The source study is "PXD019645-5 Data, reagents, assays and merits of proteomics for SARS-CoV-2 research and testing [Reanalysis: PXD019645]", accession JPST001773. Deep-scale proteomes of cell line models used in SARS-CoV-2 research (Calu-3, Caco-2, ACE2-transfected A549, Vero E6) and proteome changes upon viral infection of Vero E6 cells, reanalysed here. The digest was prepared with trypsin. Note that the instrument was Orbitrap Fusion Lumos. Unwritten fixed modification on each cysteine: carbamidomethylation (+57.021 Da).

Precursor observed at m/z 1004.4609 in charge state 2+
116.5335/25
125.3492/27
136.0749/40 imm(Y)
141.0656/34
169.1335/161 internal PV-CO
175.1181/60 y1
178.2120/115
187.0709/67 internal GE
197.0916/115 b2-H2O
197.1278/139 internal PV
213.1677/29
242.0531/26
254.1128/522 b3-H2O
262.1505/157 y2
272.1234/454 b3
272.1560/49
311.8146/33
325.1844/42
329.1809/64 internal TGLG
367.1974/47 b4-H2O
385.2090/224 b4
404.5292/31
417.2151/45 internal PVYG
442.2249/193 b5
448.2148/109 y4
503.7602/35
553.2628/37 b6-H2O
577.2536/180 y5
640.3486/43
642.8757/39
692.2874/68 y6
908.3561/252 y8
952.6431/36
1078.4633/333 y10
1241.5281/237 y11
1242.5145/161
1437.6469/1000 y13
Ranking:
1. (ac)-ATGLGEPVYGLSEDEGESR	0.99
Elemental formula: C84H130N22O35 | Bond coverage: 12 of 18 | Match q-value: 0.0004 | Precursor neutral mass: 2006.907 Da | Order not fixed by the main ion series: A1-G3, P7-V8, G10-L11, S12-E13, G16-E17